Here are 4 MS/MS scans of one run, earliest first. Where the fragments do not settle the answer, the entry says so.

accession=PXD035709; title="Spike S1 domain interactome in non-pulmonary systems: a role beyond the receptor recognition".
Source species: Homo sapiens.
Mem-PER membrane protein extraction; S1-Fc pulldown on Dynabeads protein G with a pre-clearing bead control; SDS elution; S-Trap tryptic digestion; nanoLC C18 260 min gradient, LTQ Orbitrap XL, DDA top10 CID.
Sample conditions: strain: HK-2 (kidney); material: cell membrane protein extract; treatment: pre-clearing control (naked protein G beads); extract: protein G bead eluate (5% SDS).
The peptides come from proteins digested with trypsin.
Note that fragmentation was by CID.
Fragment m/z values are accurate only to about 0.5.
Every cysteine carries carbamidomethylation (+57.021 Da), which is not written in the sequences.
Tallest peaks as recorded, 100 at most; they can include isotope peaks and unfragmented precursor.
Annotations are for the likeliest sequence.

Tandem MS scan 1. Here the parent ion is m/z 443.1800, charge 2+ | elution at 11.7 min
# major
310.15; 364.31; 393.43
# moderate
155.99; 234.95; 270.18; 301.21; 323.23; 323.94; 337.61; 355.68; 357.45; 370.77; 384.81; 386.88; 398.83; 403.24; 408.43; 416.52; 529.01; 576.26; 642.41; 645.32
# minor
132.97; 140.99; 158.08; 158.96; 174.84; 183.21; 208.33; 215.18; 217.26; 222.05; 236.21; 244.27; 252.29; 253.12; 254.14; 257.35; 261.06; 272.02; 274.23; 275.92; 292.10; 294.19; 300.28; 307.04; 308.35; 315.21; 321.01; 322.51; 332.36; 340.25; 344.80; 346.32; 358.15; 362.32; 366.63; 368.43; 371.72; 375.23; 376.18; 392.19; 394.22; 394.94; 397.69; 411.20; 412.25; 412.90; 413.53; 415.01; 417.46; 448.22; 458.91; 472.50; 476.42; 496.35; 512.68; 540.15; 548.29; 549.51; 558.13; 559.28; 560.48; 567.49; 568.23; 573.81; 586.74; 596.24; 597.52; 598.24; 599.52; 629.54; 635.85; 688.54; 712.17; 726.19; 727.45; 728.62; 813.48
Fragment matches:
mz,ion
155.99,y1
253.12,y2
310.15,y3
364.31,y6(2+)
158.96,b2
448.22,b4
576.26,b5
140.99,b2-H2O
301.21,b3-H2O
558.13,b5-H2O
Peptide: GTCEQGPH
Assignment confidence: secure, 99%
Monoisotopic mass: 884.3447 Da
Mass error: +0.9 ppm
Explained intensity: 24%
From protein: Progranulin (GRN, P28799)
Organism: Homo sapiens
Observed mass: 884.345 Da
Termini: one end was not made by the enzyme
Order not fixed by the main ion series: G1-T2, C3-E4

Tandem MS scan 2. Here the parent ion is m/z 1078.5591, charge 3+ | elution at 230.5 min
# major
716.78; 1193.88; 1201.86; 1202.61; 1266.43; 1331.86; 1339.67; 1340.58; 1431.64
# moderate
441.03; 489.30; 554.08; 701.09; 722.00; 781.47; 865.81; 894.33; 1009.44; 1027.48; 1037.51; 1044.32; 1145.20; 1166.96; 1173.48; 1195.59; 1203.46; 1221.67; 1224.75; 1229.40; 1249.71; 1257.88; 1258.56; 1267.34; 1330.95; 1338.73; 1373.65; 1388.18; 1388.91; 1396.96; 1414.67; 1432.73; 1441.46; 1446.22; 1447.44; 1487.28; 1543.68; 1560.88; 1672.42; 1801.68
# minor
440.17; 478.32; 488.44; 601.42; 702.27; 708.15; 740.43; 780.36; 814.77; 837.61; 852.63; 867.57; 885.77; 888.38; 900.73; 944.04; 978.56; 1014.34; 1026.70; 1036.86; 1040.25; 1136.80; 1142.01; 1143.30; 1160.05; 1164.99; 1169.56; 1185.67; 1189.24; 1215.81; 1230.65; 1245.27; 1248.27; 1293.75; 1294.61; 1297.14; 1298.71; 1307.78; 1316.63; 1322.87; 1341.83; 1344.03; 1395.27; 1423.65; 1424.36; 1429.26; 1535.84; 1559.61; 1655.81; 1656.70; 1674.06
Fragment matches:
mz,ion
978.56,y8
554.08,y9(2+)
1431.64,y12
716.78,y12(2+)
837.61,y14(2+)
894.33,y15(2+)
1009.44,y17(2+)
1173.48,y21(2+)
1229.40,y22(2+)
888.38,b8
1044.32,b10
1559.61,b15
780.36,b15(2+)
1801.68,b17
1316.63,b24(2+)
1487.28,b27(2+)
1543.68,b28(2+) or y13-NH3
1432.73,y12 isotope
Peptide: TSLLDNMIGVGDMVLLEPLNEETFINNLK as its M+1 isotope
Assignment confidence: favoured, 80%
Runners-up: TSLLDNMIGVGDMVLLEPLN(deam)EETFINNLK (outside chance, 5%); something unlisted (outside chance, 15%)
The extra dalton could be deamidation or an isotope peak.
From protein: Unconventional myosin-Ib (MYO1B, O43795)
Organism: Homo sapiens
Observed mass: 3232.655 Da (M+1 peak)

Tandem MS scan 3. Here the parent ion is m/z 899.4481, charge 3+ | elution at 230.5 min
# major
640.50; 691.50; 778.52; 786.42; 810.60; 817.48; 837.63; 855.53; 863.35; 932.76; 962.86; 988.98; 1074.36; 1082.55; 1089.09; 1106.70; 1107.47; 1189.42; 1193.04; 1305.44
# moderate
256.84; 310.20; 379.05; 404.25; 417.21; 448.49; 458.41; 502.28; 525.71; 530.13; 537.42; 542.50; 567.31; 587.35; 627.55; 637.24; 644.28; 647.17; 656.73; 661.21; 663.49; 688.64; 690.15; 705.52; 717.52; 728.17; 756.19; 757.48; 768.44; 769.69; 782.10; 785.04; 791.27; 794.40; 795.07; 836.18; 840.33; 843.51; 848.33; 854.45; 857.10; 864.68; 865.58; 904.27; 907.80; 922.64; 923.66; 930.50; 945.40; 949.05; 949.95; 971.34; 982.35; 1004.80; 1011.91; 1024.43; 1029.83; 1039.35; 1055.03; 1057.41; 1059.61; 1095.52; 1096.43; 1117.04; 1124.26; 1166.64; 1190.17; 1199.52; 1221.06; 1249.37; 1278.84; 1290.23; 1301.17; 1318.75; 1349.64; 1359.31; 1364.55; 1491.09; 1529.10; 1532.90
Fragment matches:
mz,ion
530.13,y5
587.35,y6
1106.70,y11
661.21,y13(2+)
1039.35,y21(2+)
1318.75,b13
688.64,b14(2+)
1055.03,b21(2+)
502.28,b5-H2O
1166.64,b24-H2O(2+)
Peptide: SADFVVEAIGDDVGTLGFSVEGPSQAK as its M+1 isotope
Assignment confidence: uncertain, 55%
Runners-up: SADFVVEAIGDDVGTLGFSVEGPSQ(deam)AK (outside chance, 20%); something unlisted (outside chance, 25%)
The extra dalton could be deamidation or an isotope peak.
Observed mass: 2695.322 Da (M+1 peak)

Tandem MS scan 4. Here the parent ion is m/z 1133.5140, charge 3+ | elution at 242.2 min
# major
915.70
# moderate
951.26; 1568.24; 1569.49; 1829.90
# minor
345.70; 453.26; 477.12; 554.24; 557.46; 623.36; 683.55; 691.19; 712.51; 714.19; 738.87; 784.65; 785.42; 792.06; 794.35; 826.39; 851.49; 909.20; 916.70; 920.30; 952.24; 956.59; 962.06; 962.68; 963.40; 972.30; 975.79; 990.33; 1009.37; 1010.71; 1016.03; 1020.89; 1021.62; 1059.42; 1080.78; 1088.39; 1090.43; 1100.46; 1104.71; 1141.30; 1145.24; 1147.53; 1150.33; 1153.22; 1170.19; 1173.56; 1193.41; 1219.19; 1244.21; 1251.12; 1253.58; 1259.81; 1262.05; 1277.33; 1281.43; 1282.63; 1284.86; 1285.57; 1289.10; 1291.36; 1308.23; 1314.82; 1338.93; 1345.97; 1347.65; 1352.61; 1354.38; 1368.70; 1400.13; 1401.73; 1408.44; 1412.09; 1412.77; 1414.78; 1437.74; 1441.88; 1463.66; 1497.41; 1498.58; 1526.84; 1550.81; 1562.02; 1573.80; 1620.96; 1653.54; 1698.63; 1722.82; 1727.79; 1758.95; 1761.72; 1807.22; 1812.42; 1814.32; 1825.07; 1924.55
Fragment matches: no ion series assigned
Peptide: unknown
Observed mass: 3397.520 Da